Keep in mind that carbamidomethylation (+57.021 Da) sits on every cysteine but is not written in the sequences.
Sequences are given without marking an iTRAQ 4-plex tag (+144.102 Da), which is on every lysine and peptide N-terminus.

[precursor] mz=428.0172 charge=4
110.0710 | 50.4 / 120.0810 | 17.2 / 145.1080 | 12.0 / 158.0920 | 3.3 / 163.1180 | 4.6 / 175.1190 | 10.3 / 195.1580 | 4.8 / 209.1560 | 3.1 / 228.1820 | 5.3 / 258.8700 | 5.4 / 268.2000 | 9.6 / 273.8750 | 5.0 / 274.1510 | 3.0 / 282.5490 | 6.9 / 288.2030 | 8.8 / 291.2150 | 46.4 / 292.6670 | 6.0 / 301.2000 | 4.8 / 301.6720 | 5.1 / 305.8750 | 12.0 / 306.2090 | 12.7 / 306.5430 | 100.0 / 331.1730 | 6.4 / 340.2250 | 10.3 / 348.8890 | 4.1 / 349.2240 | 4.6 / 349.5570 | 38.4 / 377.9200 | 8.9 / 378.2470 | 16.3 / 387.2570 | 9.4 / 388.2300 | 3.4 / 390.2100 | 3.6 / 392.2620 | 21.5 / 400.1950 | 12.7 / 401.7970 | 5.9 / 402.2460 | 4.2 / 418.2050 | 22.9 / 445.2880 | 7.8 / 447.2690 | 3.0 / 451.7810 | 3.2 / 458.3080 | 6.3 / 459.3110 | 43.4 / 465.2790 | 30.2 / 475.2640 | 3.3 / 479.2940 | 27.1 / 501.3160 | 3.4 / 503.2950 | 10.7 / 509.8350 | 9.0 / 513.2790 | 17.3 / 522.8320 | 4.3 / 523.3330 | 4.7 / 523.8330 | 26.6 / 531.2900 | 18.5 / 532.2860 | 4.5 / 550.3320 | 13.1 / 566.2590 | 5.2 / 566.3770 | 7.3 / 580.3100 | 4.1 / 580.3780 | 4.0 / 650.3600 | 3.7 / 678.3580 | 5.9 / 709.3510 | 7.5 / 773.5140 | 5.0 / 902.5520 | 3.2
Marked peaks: y1 +K 291.2150; y2 +T 392.2620; y3 +S 479.2940; y4 +A 550.3320; b1²⁺ +K 209.1560; b3²⁺ +LK 401.7970; b3³⁺ 268.2000; b4²⁺ +D 459.3110; b4³⁺ 306.5430; b5²⁺ +E 523.8330; b5³⁺ 349.5570; b6²⁺ +L 580.3780; int KD 388.2300; int LKD 501.3160; tag ion 145.1080
Suggested sequence: KLKDELASTK (0.90)
Modified residues: only the fixed ones
Error: -10.8 ppm
Cleavages seen: 8 of 9
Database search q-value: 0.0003
Source protein: B-cell receptor-associated protein 31 (Bcap31, Q61335)
Protein positions: 189-198

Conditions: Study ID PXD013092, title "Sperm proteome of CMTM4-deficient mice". Biological source: Mus musculus. Experimental condition: material: sperm; itraq mix: Cmtm4 knockout and wild type. The digestion used trypsin. The data come from Q Exactive.